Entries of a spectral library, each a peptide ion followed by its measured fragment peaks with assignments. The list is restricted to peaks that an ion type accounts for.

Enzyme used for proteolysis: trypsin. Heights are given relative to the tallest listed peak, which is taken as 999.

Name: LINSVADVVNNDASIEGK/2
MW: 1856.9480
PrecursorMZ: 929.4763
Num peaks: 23
313.18 24 int VVN
333.17 206 y3+
410.23 61 b4-H2O+
414.23 38 int INSV
428.25 90 b4+
446.25 34 y4+
509.30 300 b5-H2O+
527.31 143 b5+
533.29 111 y5+
581.33 38 b6-NH3+
598.35 112 b6+
604.33 33 y6+
696.36 29 b7-NH3+
713.38 77 b7+
715.85 31 y14++
794.45 22 b8-H2O+
812.45 22 b8+
833.40 123 y8+
911.53 30 b9+
947.45 122 y9+
1046.51 190 y10+
1260.60 47 y12+
1857.94 999 p+
Estimated confidence: very high, 99%

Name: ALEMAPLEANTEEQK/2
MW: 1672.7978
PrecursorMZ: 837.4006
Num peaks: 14
314.17 465 b3+
374.17 46 int LEM
445.20 347 b4+
488.25 240 a5+
516.24 899 b5+
533.26 55 y4+
680.82 54 y12++
748.35 128 y6+
819.37 146 y7+
855.42 68 b8+
948.43 161 y8+
1158.56 999 y10+
1229.59 133 y11+
1489.68 170 y13+
Estimated confidence: very high, 99%

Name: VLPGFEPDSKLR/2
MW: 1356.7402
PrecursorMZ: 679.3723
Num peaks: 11
310.21 10 b3+
358.20 14 y6++
503.32 38 y4+
524.77 12 y9++
618.35 13 y5+
715.41 187 y6+
844.45 44 y7+
991.51 58 y8+
1048.54 28 y9+
1145.58 999 y10+
1258.68 67 y11+
Estimated confidence: very high, 99%

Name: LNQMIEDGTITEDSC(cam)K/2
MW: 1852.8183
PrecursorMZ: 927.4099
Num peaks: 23
307.14 347 y2+
356.19 999 b3+
374.14 111 int NQM
394.17 301 y3+
445.22 131 int TITE
459.23 166 a4+
469.22 114 b4-H2O+
487.23 587 b4+
509.20 415 y4+
583.29 309 b5-NH3+
600.31 724 b5+
711.36 126 b6-H2O+
712.33 184 b6-NH3+
729.36 114 b6+
739.29 584 y6+
804.84 204 y14-H2O++
813.84 164 y14++
852.37 295 y7+
953.42 336 y8+
1115.54 193 b10+
1125.47 301 y10+
1254.51 345 y11+
1367.61 283 y12+
Estimated confidence: very high, 99%